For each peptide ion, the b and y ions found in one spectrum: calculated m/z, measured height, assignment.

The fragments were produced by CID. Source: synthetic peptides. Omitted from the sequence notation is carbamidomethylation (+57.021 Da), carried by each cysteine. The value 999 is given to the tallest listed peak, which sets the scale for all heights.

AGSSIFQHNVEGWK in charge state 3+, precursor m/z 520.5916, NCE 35
```
"216.098","20" <b3>
"366.687","40" <y6²⁺>
"390.214","30" <y3>
"416.214","20" <b5>
"435.217","50" <y7²⁺>
"471.725","999" <b9²⁺>
"499.246","50" <y8²⁺>
"572.780","360" <y9²⁺>
"585.781","10" <b11²⁺>
"618.325","20" <y5>
"629.322","140" <y10²⁺>
"672.838","100" <y11²⁺>
"707.331","30" <b13²⁺>
"716.354","290" <y12²⁺>
"732.367","40" <y6>
"744.865","70" <y13²⁺>
"828.400","20" <b8>
```

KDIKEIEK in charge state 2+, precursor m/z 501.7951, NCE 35
```
"147.113","120" <y1>
"243.158","60" <b4²⁺>
"244.129","40" <b2>
"259.645","999" <y4²⁺>
"276.155","20" <y2>
"307.679","10" <b5²⁺>
"357.213","340" <b3>
"364.221","10" <b6²⁺>
"380.234","30" <y6²⁺>
"389.239","100" <y3>
"428.742","50" <b7²⁺>
"437.748","40" <y7²⁺>
"485.308","260" <b4>
"518.282","140" <y4>
"614.351","190" <b5>
"646.377","410" <y5>
"727.435","80" <b6>
"759.461","30" <y6>
"856.477","529" <b7>
"874.488","70" <y7>
```

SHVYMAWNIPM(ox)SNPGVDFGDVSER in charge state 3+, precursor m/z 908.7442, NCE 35
```
"391.194","30" <y3>
"490.262","40" <y4>
"495.219","10" <b8²⁺>
"551.761","10" <b9²⁺>
"589.278","160" <y11²⁺>
"605.289","10" <y5>
"618.270","20" <b5>
"646.299","20" <y12²⁺>
"662.310","70" <y6>
"673.805","20" <b11²⁺>
"689.308","60" <b6>
"717.321","30" <b12²⁺>
"774.342","120" <b13²⁺>
"809.379","100" <y7>
"811.859","999" <y15²⁺>
"822.869","30" <b14²⁺>
"851.379","20" <b15²⁺>
"868.401","90" <y16²⁺>
"875.387","50" <b7>
"900.913","30" <b16²⁺>
"924.406","190" <y8>
"925.423","90" <y17²⁺>
"958.427","30" <b17²⁺>
"989.430","90" <b8>
"1018.463","70" <y18²⁺>
"1023.474","50" <y9>
"1031.961","60" <b18²⁺>
"1053.981","10" <y19²⁺>
"1060.472","20" <b19²⁺>
"1080.496","30" <y10>
"1102.514","529" <b9>
"1117.985","30" <b20²⁺>
"1167.520","70" <b21²⁺>
"1177.548","270" <y11>
"1211.036","20" <b22²⁺>
"1275.557","20" <b23²⁺>
"1291.591","10" <y12>
"1346.602","10" <b11>
"1378.623","20" <y13>
"1433.634","10" <b12>
"1547.677","70" <b13>
"1622.712","50" <y15>
```